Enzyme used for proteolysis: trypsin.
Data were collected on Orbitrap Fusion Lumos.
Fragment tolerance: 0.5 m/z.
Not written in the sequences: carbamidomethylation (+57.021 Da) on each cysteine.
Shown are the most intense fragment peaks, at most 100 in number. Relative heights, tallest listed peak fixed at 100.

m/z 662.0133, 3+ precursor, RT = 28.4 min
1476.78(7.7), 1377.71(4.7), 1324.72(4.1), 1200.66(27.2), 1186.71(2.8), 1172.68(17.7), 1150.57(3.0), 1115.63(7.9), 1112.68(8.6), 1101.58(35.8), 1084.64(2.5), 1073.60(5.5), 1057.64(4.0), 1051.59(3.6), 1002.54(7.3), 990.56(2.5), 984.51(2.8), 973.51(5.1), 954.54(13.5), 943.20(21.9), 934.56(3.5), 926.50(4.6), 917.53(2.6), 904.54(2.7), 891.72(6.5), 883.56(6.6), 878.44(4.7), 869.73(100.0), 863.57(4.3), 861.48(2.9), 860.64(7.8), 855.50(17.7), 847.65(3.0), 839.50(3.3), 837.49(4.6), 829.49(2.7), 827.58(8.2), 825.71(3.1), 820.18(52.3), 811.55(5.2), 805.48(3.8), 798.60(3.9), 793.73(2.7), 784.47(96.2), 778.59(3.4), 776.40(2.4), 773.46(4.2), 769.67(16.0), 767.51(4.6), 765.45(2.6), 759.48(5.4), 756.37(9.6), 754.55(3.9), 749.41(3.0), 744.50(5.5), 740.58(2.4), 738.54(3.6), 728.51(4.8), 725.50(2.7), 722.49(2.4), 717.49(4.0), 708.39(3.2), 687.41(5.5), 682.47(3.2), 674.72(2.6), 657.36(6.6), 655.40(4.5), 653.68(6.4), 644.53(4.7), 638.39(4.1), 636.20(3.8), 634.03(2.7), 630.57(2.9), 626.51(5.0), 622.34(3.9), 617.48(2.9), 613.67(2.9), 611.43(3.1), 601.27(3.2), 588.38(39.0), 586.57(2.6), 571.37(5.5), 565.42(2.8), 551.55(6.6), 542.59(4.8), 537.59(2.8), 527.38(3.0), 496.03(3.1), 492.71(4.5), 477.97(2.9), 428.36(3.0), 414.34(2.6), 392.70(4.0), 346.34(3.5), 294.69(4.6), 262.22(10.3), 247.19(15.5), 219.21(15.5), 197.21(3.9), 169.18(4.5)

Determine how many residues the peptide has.
The peptide is 18 residues long.

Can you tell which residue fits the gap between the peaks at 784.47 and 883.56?
The spacing of 99.09 matches valine (V), whose residue mass is 99.07.

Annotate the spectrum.
y2+ +SR = 262.22, y5+ +PND = 588.38, y6+ +V = 687.41, y7+ +P = 784.47, y8+ +V = 883.56, y10+ +TQ = 1112.68, y12+ +PD = 1324.72, y14++ +GR = 769.67, y15++ +T = 820.18, y16++ +V = 869.73, y17++ +F = 943.20, b2+ +VF = 247.19, b3+ +V = 346.34, b9+ = 973.51, b10+ +Q = 1101.58, b11+ +V = 1200.66, b8-NH3+ = 855.50, a2+ = 219.21, a11+ = 1172.68

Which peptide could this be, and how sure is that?
1. VFVTGRPDTQVPVPNDSR (0.99)

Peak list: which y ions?
y2, y5, y6, y7, y8, y10, y12, y14, y15, y16 and y17.